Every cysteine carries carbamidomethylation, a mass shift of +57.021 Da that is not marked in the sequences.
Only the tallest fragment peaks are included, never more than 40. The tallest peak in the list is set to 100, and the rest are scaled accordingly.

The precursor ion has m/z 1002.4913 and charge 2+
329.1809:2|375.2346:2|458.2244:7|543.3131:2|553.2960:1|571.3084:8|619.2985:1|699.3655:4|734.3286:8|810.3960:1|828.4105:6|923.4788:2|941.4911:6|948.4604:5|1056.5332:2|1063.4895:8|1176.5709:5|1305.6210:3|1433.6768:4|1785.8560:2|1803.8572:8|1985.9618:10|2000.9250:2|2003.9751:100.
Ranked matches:
  SIQEIQELDK(hib)DDESLR (probable, 90%)
Modified residues: hydroxyisobutyrylation on K10
Calculated monoisotopic mass: 2002.9695 Da
Protein: Rho GDP-dissociation inhibitor 1 (Arhgdia, Q99PT1)
Residues: 34-49
Species: Mus musculus
Residues the ladder does not order: S1-I2, D12-E13, S14-R16
Explained peaks:
y3 375.2346
y5 619.2985
y6 734.3286
y7 948.4604
y8 1063.4895
y9 1176.5709
y10 1305.6210
y11 1433.6768
y14 1803.8572
b3 329.1809
b4 458.2244
b5 571.3084
b6 699.3655
b7 828.4105
b8 941.4911
y14-H2O 1785.8560
b5-H2O 553.2960
b7-H2O 810.3960
b8-H2O 923.4788
a5 543.3131
p 2003.9751

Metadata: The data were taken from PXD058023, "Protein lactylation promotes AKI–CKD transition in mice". The sample originates from Mus musculus. Experimental condition: material: kidney. Proteins were proteolysed with trypsin. Mass spectrometer: timsTOF Pro. Where isotope peaks gave a fragment's charge, it was converted to its singly charged m/z.